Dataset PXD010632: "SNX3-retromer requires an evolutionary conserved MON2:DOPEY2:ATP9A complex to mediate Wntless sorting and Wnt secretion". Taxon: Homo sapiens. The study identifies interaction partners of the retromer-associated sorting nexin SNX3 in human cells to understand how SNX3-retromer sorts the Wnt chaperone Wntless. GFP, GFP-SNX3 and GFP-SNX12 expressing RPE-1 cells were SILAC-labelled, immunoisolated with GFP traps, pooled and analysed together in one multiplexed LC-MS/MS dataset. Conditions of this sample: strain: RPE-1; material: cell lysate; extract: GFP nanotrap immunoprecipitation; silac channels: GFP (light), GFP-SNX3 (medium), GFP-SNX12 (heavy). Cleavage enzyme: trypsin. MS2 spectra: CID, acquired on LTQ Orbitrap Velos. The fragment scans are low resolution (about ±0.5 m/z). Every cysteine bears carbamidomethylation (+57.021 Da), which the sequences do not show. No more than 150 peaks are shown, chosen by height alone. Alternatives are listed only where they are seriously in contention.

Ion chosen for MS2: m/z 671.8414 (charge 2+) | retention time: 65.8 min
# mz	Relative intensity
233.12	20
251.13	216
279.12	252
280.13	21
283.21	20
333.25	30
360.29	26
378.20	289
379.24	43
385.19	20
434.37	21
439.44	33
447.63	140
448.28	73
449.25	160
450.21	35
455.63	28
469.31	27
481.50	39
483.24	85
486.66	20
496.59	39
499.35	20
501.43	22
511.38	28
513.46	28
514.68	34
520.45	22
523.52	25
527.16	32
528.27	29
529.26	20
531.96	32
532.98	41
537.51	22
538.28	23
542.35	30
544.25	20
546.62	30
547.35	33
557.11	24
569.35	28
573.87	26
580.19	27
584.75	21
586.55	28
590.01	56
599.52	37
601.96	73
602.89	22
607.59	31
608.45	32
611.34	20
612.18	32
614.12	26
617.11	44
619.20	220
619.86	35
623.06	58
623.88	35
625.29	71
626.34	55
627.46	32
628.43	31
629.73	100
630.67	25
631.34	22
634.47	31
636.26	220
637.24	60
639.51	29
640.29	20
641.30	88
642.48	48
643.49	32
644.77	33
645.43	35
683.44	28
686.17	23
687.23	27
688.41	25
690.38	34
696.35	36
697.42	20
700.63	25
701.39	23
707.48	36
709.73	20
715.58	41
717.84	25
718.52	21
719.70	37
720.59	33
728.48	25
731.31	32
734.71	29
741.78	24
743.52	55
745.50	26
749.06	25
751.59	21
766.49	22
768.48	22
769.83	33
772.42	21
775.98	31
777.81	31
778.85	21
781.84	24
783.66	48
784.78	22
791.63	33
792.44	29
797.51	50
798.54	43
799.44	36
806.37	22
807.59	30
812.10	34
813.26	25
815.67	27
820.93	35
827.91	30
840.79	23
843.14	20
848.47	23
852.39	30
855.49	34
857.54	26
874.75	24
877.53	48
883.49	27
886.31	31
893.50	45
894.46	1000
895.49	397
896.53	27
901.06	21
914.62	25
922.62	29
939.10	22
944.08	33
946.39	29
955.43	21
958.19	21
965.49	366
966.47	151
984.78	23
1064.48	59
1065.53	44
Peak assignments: 283.21 y2, 511.38 y4, 625.29 y5, 696.35 y6, 894.46 y8, 447.63 y8^2, 965.49 y9, 483.24 y9^2, 279.12 b2, 378.20 b3, 449.25 b4, 251.13 a2, 379.24 b3 13C, 450.21 b4 13C, 697.42 y6 13C, 895.49 y8 13C, 966.47 y9 13C
ID: DYVAPTANLDQK(+8) (99%)
Error: +2.0 ppm; Protein's organism: Homo sapiens; Precursor neutral mass: 1341.668 Da; Stretches of unproven order: D1-Y2, P5-T6, L9-D10, Q11-K12